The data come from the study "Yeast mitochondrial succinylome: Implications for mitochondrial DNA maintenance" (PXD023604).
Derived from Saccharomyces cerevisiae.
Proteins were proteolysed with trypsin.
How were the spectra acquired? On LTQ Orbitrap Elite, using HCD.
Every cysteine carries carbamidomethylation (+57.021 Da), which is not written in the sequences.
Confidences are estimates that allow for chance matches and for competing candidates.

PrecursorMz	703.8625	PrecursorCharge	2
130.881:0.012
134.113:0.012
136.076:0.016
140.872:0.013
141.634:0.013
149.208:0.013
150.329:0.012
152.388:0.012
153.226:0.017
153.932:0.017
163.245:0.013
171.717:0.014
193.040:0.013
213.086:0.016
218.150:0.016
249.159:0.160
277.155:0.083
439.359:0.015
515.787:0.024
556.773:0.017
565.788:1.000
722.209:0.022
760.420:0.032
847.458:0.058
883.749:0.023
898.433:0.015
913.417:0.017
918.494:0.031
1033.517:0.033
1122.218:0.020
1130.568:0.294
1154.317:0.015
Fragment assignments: Imm-Y at 136.076 | int(PD) at 213.086 | y2 at 218.150 | a2 at 249.159 | b2 at 277.155 | y10 2+ at 565.788 | y6 at 760.420 | y7 at 847.458 | y8 at 918.494 | y9 at 1033.517 | y10 at 1130.568
Call: YLPDASSQVK[Succinyl]AK
Reliability: high
Modified residues: succinylation on K10 | Chemical formula: C62H99N15O22 | Precursor mass error: +1.1 ppm | Bond coverage: 6 of 11 | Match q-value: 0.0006 | Protein: Non-selective voltage-gated ion channel 1 (POR1, P04840) | Location: 225-236 | Residues the ladder does not order: Y1-L2, S7-K10, A11-K12